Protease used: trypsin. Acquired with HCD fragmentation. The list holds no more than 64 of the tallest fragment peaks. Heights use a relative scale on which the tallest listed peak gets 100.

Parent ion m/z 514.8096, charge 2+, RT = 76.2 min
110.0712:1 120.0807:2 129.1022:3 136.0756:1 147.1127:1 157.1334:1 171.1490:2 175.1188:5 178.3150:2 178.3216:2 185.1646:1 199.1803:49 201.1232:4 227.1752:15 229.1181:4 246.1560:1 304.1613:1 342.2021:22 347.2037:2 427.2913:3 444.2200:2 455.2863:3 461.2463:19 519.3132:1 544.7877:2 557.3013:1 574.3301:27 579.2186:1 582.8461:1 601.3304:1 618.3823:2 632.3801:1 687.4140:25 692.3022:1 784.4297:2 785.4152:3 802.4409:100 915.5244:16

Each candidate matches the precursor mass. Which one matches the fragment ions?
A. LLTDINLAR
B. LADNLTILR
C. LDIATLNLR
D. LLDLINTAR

D: LLDLINTAR.

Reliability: secure, 99%
Matched peaks: y1 = 175.1188; a2 = 199.1803; int(LD-28) = 201.1232; b2 = 227.1752; int(LD) = 229.1181; y2 = 246.1560; b3 = 342.2021; y3 = 347.2037; a4 = 427.2913; y4-17 = 444.2200; b4 = 455.2863; y4 = 461.2463; y5-17 = 557.3013; y5 = 574.3301; y6 = 687.4140; y7-18 = 784.4297; y7-17 = 785.4152; y7 = 802.4409; y8 = 915.5244